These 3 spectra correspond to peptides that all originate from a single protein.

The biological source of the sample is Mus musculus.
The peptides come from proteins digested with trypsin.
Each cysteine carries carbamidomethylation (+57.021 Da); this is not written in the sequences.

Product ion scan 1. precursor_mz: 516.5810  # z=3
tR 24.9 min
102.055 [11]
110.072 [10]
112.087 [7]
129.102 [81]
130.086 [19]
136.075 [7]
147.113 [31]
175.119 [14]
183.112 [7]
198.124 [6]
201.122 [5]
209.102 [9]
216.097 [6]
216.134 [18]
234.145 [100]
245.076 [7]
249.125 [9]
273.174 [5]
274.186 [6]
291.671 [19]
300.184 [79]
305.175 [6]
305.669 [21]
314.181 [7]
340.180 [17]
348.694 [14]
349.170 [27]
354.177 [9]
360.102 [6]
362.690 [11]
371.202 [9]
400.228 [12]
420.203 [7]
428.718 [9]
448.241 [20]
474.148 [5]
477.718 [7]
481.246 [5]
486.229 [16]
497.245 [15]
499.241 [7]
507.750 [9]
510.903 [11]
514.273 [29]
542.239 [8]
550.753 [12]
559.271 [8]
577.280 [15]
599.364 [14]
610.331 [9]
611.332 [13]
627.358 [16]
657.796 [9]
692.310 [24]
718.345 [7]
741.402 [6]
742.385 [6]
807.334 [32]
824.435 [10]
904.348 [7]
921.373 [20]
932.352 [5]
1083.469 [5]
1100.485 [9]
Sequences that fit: {"RKDNLNDDEVDSK": 0.99}
Annotated peaks:
y2 234.145
y1-H2O 129.102
y7 807.334
y1 147.113
b4 514.273
y3 349.170
y6 692.310
b5-NH3 2+ 305.669
y8 921.373
y4 448.241
y1-NH3 130.086
y2-H2O 216.134
b5 627.358
b8 2+ 486.229
b4-NH3 497.245
y5 577.280
a5 599.364
b3 400.228
b9 2+ 550.753
imm E 102.055
b6-NH3 2+ 362.690
prec-NH3 3+ 510.903
b11 2+ 657.796
b5-NH3 610.331
b4-NH3 2+ 249.125
b9 1100.485
b7 2+ 428.718
b6 2+ 371.202
y5-H2O 559.271
b9-NH3 2+ 542.239
b8-NH3 2+ 477.718
internal DE 245.076
b5 2+ 314.181
b7-NH3 2+ 420.203
imm R-NH3 112.087
y8-NH3 904.348
b6 741.402
b5-H2O 2+ 305.175
internal DDE 360.102
b9-NH3 1083.469
internal NDDE 474.148

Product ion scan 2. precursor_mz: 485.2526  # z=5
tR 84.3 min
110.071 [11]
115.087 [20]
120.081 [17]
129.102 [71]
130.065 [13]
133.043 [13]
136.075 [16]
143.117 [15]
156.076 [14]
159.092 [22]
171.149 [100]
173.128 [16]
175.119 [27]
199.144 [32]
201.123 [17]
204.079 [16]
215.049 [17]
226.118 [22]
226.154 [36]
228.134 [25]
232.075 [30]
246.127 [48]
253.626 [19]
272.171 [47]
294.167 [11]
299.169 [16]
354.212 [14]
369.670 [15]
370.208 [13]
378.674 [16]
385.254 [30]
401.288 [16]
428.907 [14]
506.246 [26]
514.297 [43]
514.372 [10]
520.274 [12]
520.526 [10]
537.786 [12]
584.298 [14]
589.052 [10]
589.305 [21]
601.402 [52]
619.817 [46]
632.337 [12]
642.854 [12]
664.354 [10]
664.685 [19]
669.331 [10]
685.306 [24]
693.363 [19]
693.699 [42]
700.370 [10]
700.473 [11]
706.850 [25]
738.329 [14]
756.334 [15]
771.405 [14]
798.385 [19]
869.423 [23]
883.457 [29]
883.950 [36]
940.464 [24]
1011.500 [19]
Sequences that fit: {"ACISPKPQKPWDKDAWEIPR": 0.99}
Annotated peaks:
y2 272.171
y4 514.297
y17 3+ 13C 693.699
y3 385.254
b2 232.075
y14 2+ 883.457
y1 175.119
y11 2+ 706.850
imm W 159.092
y14 3+ 589.305
y16 3+ 13C 664.685
y17 3+ 693.363
a2 204.079
internal KPQ 354.212
imm C(cam) 133.043
y5 700.370
y16 3+ 664.354
Looks chimeric with: RHPDYSVSLLLR [z=3] - b2 294.167, y3 401.288, b4 506.246, y4 514.372, y5 601.402, y6 700.473

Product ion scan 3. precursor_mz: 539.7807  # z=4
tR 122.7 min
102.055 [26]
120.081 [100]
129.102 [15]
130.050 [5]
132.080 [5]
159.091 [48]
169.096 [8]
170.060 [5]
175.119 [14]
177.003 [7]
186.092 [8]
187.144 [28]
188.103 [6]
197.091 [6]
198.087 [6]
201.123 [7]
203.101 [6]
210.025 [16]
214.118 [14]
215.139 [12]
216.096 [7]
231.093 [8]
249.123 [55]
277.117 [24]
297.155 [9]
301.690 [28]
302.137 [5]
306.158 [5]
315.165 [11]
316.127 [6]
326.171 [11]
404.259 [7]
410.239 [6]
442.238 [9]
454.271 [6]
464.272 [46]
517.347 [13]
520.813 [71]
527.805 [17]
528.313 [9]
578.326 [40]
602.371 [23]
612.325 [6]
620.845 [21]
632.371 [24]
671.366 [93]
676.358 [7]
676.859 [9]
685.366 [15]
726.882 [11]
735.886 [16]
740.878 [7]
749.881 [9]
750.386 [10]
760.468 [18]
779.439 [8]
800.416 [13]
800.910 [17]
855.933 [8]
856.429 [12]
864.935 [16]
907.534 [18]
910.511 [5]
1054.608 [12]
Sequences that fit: {"VNTLETEEWFFKDITRK": 0.99}
Annotated peaks:
imm F 120.081
imm W 159.091
imm E 102.055
y5 632.371
y9 2+ 620.845
y7 907.534
y6 760.468
y12 2+ 13C 800.910
y8 2+ 527.805
y13 2+ 864.935
y10 2+ 685.366
y1-H2O 129.102
b2 214.118
y12 2+ 800.416
y4 517.347
y8 1054.608
y13-H2O 2+ 13C 856.429
b3 315.165
y11 2+ 13C 750.386
b3-H2O 297.155
y11 2+ 749.881
y10-NH3 2+ 676.859
y13-H2O 2+ 855.933
y10-H2O 2+ 676.358
y11-H2O 2+ 740.878
y3 404.259
y9-NH3 2+ 612.325
b2-NH3 197.091
b4-H2O 410.239
y7 2+ 454.271

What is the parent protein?
Tyrosine-protein kinase Lyn (Lyn, P25911).

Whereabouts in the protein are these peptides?
RKDNLNDDEVDSK (8-20), VNTLETEEWFFKDITRK (121-137), ACISPKPQKPWDKDAWEIPR (225-244).

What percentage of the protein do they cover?
50/512 residues (10%).